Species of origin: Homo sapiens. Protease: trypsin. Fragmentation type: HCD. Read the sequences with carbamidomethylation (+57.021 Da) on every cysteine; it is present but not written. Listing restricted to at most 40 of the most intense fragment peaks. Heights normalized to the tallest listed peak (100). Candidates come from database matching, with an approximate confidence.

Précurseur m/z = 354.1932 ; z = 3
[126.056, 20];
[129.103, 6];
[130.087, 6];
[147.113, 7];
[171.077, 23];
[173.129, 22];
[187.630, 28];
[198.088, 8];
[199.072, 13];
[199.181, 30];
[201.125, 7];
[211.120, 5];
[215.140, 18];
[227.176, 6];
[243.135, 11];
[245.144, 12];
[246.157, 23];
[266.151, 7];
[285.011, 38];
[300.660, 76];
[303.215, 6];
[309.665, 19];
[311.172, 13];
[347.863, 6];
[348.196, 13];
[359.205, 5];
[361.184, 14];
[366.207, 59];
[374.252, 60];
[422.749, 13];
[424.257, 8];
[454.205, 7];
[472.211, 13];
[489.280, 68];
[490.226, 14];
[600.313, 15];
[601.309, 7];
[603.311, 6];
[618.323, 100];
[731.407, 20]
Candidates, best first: {"QSLIEDARK picked at isotope +1": 0.70, "Q[Deamidated]SLIEDARK": 0.15}
Source protein: Tyrosine 3-monooxygenase (TH, P07101)
Precursor neutral mass: 1059.558 Da (M+1 peak)
What each peak is (best match): 147.11 y1, 303.22 y2, 374.25 y3, 187.63 y3²⁺, 489.28 y4, 245.14 y4²⁺, 618.32 y5, 309.67 y5²⁺, 731.41 y6, 366.21 y6²⁺, 422.75 y7²⁺, 129.10 y1-H2O, 130.09 y1-NH3, 600.31 y5-H2O, 300.66 y5-H2O²⁺, 198.09 b2-H2O, 199.07 b2-NH3, 311.17 b3-H2O, 424.26 b4-H2O, 347.86 precursor-H2O³⁺, 173.13 internal SL-CO, 199.18 internal LI-CO, 201.13 internal SL, 215.14 internal IE-CO, 227.18 internal LI, 243.14 internal IE, 348.20 precursor-H2O³⁺ iso1